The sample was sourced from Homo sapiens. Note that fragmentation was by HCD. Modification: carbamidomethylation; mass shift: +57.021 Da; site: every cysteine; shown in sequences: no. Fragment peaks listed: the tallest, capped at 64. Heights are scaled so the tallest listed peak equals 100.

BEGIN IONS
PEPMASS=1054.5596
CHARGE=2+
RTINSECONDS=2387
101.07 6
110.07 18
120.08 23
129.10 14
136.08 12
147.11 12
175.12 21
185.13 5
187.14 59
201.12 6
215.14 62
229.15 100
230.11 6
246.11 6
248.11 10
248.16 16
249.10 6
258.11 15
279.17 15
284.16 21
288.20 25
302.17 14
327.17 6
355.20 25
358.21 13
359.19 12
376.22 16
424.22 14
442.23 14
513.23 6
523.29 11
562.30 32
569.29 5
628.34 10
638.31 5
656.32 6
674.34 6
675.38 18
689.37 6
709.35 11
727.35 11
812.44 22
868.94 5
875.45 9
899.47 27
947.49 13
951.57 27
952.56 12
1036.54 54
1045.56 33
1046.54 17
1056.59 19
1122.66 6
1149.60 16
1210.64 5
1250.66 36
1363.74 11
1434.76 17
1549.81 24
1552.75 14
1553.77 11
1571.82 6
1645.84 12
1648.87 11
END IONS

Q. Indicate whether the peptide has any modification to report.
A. No reportable modification.

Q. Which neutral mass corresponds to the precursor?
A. That works out to 2107.105 Da: (m/z − 1.00728) × 2.

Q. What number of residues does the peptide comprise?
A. The peptide is 19 residues long.

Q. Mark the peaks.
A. y_1 +K = 147.11 | y_2 +T = 248.16 | y_3 +Q = 376.22 | y_4 +W = 562.30 | y_5 +L = 675.38 | y_6 +H = 812.44 | y_7 +S = 899.47 | y_8 +H = 1036.54 | y_9 +I = 1149.60 | y_10 +T = 1250.66 | y_11 +I = 1363.74 | y_12 +A = 1434.76 | y_13 +D = 1549.81 | y_14 +V = 1648.87 | y_17^2+ +SAS = 947.49 | b_2 +TL = 215.14 | b_3 +S = 302.17 | b_7 = 674.34 | y_1-H2O = 129.10 | y_3-H2O = 358.21 | y_3-NH3 = 359.19 | b_3-H2O = 284.16 | b_4-H2O = 355.20 | b_5-H2O = 442.23 | b_7-H2O = 656.32 | b_8-H2O = 727.35 | a_2 = 187.14 | precursor-H2O^2+ = 1045.56 | internal AI = 185.13 | internal LS = 201.12 | internal QT = 230.11 | internal SAS = 246.11 | Q immonium = 101.07 | H immonium = 110.07

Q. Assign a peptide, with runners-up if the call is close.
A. TLSASVDAITIHSHLWQTK
P(correct): 99%

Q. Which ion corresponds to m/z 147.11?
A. It is y_1 at m/z 147.11: the last residue (K), charge 1+.

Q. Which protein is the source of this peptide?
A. Calmodulin-regulated spectrin-associated protein 2 (CAMSAP2, Q08AD1), residues 1458 to 1476.

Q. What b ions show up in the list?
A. b2, b3 and b7.

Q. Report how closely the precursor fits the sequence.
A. The mass error is -0.7 ppm, as the calculated m/z is 1054.5604.